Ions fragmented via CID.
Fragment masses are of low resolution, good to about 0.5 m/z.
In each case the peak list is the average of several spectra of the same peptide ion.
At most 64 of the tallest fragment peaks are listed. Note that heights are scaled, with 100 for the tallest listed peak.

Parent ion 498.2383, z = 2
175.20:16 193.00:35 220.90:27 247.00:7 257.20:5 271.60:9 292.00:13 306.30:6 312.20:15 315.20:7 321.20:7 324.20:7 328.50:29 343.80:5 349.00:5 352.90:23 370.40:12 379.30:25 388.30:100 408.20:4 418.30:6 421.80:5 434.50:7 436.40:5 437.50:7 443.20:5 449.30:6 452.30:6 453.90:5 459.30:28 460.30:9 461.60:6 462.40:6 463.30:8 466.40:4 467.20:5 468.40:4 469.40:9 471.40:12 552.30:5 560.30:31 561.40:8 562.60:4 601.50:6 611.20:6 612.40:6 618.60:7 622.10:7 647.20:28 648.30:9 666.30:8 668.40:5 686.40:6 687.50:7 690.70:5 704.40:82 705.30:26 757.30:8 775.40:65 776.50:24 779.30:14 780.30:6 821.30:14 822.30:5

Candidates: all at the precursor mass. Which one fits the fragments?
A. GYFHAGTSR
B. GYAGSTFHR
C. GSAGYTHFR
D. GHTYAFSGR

Selected: B, GYAGSTFHR. How many b and y ions does each candidate match? 6 for A, 16 for B, 7 for C and 5 for D.

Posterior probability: 0.99
Fragment matches:
388.30	y7^2
704.40	y6
775.40	y7
193.00	a2
560.30	y4
647.20	y5
459.30	y3
220.90	b2
705.30	y6+i
776.50	y7+i
352.90	y6^2
175.20	y1
312.20	y2
821.30	b8
292.00	b3
460.30	y3+i
648.30	y5+i
757.30	y7-H2O
666.30	b7-H2O
561.40	y4+i
686.40	y6-H2O
418.30	b5-H2O
822.30	b8+i